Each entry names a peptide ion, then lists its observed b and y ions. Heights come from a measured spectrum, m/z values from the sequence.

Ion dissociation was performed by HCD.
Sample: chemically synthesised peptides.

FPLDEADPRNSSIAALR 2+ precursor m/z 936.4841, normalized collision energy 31
175.119 62 y1
245.128 15 b2
288.203 7 y2
358.213 9 b3
359.240 10 y3
430.277 6 y4
473.239 11 b4
542.815 999 y10++
602.282 6 b5
635.847 8 y12++
673.319 7 b6
700.368 66 y13++
717.425 8 y7
757.882 10 y14++
788.346 97 b7
814.424 12 y15++
831.468 23 y8
862.950 7 y16++
1084.622 119 y10
1697.849 8 b16

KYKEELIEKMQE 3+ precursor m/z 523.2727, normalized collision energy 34
148.060 999 y1
276.119 70 y2
292.166 96 b2
339.676 31 b5++
389.194 73 y6++
396.219 93 b6++
407.159 76 y3
452.761 19 b7++
517.282 84 b8++
535.254 102 y4
549.303 21 b4
581.329 18 b9++
638.826 45 y10++
664.297 288 y5
678.346 72 b5
710.879 50 b11++
720.358 37 y11++
777.381 131 y6
791.430 129 b6
890.465 28 y7
904.514 23 b7
1033.556 23 b8

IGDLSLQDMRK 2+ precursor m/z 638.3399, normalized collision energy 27
147.113 183 y1
171.113 132 b2
286.140 644 b3
303.214 124 y2
399.224 140 b4
434.254 406 y3
439.232 97 y7++
486.256 137 b5
495.774 509 y8++
549.281 265 y4
553.287 383 y9++
565.287 91 b10++
581.798 876 y10++
599.340 85 b6
677.340 518 y5
727.398 49 b7
790.424 416 y6
842.425 120 b8
877.456 999 y7
973.466 44 b9
990.540 150 y8
1105.567 71 y9
1129.567 127 b10
1162.589 233 y10

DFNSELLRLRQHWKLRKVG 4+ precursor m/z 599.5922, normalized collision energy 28
263.103 61 b2
443.785 34 y7++
512.314 12 y8++
526.327 15 y12+++
572.388 27 y5
601.716 36 y14+++
608.660 15 b14+++
644.730 31 y15+++
673.741 245 y16+++
711.755 999 y17+++
755.400 71 b12++
760.778 22 y18+++

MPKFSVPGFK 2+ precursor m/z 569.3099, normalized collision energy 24
147.113 140 y1
229.101 87 b2
294.181 29 y2
357.195 102 b3
448.255 237 y4
455.263 999 y8++
496.257 16 b9++
503.790 830 y9++
547.324 56 y5
634.356 208 y6
690.364 121 b6
781.424 429 y7
844.439 19 b8
909.519 260 y8
991.507 107 b9
1006.572 185 y9

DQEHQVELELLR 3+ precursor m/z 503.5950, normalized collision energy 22
175.119 170 y1
201.147 20 y3++
244.093 274 b2
265.668 45 y4++
288.203 262 y2
319.630 89 b5++
322.211 364 y5++
369.164 225 b6++
373.135 21 b3
386.732 53 y6++
401.287 661 y3
433.686 720 b7++
436.266 24 y7++
490.228 292 b8++
510.194 31 b4
530.330 999 y4
554.749 187 b9++
568.825 100 y9++
611.291 39 b10++
633.346 562 y10++
638.253 166 b5
643.414 964 y5
737.321 297 b6
772.456 361 y6
866.364 500 b7
871.525 33 y7
979.448 103 b8
999.583 19 y8
1108.491 44 b9

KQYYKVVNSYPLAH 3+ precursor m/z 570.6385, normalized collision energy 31
156.077 999 y1
219.129 41 y4++
227.114 345 y2
257.161 59 b2
300.661 9 y5++
340.198 39 y3
356.195 11 b5++
401.198 12 y7++
405.729 109 b6++
420.224 54 b3
437.251 716 y4
450.732 12 y8++
455.263 69 b7++
512.285 19 b8++
555.801 34 b9++
564.314 76 y10++
583.287 103 b4
600.314 155 y5
637.332 61 b10++
645.846 58 y11++
685.859 41 b11++
687.346 152 y6
711.382 96 b5
727.377 146 y12++
742.401 31 b12++
777.919 27 b13++
791.407 111 y13++
801.389 227 y7
810.451 71 b6
900.457 125 y8
909.519 29 b7
999.526 54 y9
1023.562 9 b8
1110.594 13 b9
1127.621 21 y10
1273.658 26 b10
1290.684 10 y11

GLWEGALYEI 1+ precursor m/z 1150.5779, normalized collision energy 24
357.192 44 b3
486.235 49 b4
608.329 48 y5
614.293 465 b6
665.350 135 y6
727.377 999 b7
794.393 90 y7
890.441 956 b8
980.472 92 y8
1019.483 896 b9

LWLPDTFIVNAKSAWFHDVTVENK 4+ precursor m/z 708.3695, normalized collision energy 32
147.113 72 y1
261.156 205 y2
300.171 999 b2
390.198 66 y3
413.255 86 b3
471.238 73 y8++
489.267 31 y4
544.772 26 y9++
590.314 75 y5
653.343 23 y17+++
689.383 85 y6
702.365 29 y18+++
716.846 45 y12++
736.048 59 y19+++
774.390 67 y20+++
780.894 50 y13++
781.404 50 b20+++
804.410 94 y7
806.741 440 y21+++
816.412 55 y14++
844.436 169 y22+++
873.434 127 y15++
873.451 127 b7
906.462 29 y23+++
922.968 264 y16++
941.469 92 y8
979.510 145 y17++
1053.044 82 y18++
1071.544 31 b18++
1088.537 85 y9
1103.568 31 y19++
1161.082 75 y20++
1274.616 36 y10
1432.686 53 y12

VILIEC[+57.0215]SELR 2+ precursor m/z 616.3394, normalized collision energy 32
175.119 73 y1
213.160 772 b2
288.203 113 y2
326.244 267 b3
332.658 7 y5++
397.179 12 y6++
417.246 23 y3
439.328 16 b4
453.721 23 y7++
504.278 81 y4
510.263 17 y8++
566.805 3 y9++
568.370 4 b5
664.308 322 y5
793.351 894 y6
815.433 4 b7
906.435 698 y7
1019.519 999 y8
1132.603 41 y9

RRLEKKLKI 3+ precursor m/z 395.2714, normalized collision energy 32
132.102 323 y1
157.108 36 b2++
260.197 162 y2
278.172 83 b4++
342.219 141 b5++
406.267 999 b6++
462.809 479 b7++
526.856 542 b8++
555.336 91 b4
683.431 106 b5
811.526 88 b6
924.610 48 b7

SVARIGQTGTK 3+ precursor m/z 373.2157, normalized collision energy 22
147.113 17 y1
187.108 58 b2
203.618 1 y4++
207.627 2 b4++
248.160 4 y2
258.145 1 b3
292.679 1 b6++
305.182 9 y3
406.230 16 y4
407.233 4 b8++
414.246 4 b4
430.751 15 y8++
466.270 999 y9++
486.267 2 b10++
515.804 77 y10++
584.352 4 b6
591.310 11 y6
704.394 7 y7
712.410 2 b7

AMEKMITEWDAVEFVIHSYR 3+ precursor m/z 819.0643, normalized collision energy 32
175.119 187 y1
203.085 229 b2
281.640 159 y4++
332.127 124 b3
338.182 217 y2
387.716 79 y6++
425.214 438 y3
460.222 144 b4
461.251 215 y7++
525.772 122 y8++
560.762 28 b9++
562.273 758 y4
575.306 52 y9++
591.263 289 b5
610.825 143 y10++
618.275 295 b10++
653.794 130 b11++
668.338 122 y11++
675.357 945 y5
704.347 414 b6
761.378 159 y12++
774.426 543 y6
805.395 153 b7
825.899 45 y13++
876.423 232 y14++
921.494 844 y7
932.965 153 y15++
934.437 358 b8
998.485 143 y16++
1050.537 999 y8
1120.517 40 b9
1149.605 289 y9
1220.642 177 y10
1306.581 187 b11

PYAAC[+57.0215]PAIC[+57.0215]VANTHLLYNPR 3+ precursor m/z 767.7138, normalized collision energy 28
175.119 23 y1
261.123 438 b2
272.172 110 y2
332.160 509 b3
386.215 96 y3
403.198 256 b4
456.756 57 y7++
507.280 29 y8++
549.278 102 y4
563.228 254 b5
564.301 20 y9++
599.820 26 y10++
649.354 20 y11++
660.281 10 b6
662.362 177 y5
729.370 124 y12++
731.318 38 b7
763.848 37 b14++
775.446 133 y6
785.912 83 y13++
820.390 47 b15++
821.430 73 y14++
844.402 58 b8
869.956 999 y15++
876.932 19 b16++
912.505 107 y7
949.972 322 y16++
985.490 186 y17++
1004.433 31 b9
1013.553 48 y8
1015.485 11 b18++
1021.009 291 y18++
1102.541 79 y19++
1127.596 76 y9
1198.633 98 y10
1297.701 55 y11
1457.732 102 y12
1570.816 17 y13
1738.906 14 y15